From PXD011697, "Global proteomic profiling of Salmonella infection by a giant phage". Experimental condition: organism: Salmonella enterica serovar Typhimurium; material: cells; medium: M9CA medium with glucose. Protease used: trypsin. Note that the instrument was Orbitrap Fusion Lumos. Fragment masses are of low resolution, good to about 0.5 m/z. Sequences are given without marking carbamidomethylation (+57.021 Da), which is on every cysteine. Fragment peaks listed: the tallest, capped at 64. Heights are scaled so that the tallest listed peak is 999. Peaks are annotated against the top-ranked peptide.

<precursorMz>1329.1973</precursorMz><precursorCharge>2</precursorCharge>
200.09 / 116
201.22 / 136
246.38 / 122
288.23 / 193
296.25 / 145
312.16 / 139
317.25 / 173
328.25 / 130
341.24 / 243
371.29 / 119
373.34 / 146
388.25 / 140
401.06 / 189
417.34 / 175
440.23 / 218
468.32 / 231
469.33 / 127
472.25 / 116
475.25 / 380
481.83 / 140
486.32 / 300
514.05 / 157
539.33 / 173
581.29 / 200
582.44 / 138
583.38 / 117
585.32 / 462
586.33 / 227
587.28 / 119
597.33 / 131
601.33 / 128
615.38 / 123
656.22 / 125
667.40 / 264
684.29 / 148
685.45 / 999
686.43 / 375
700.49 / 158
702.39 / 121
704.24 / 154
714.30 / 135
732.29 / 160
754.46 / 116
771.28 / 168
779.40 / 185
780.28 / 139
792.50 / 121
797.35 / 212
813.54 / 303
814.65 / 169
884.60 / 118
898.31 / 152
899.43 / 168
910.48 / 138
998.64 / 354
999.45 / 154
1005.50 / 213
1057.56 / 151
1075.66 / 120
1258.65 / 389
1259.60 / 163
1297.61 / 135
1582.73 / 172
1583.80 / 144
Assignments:
317.25 → y3
388.25 → y4
475.25 → y5
685.45 → y7
813.54 → y8
884.60 → y9
998.64 → y10
201.22 → b2
371.29 → b4
486.32 → b5
714.30 → b7
1075.66 → b10
667.40 → y7-H2O
296.25 → b3-H2O
468.32 → b5-H2O
581.29 → b6-H2O
797.35 → b8-H2O
910.48 → b9-H2O
1057.56 → b10-H2O
686.43 → y7+i
814.65 → y8+i
999.45 → y10+i
Peptide matches:
* LSLGDLDTLM(ox)PQDMINAKPISAAVK, high
Mods: oxidation on M10 | Formula: C115H197N29O38S2 | Residues whose order the peaks leave open: L1-S2, L3-G4, L6-D7, T8-M10, P11-I15, P19-I20, A23-K25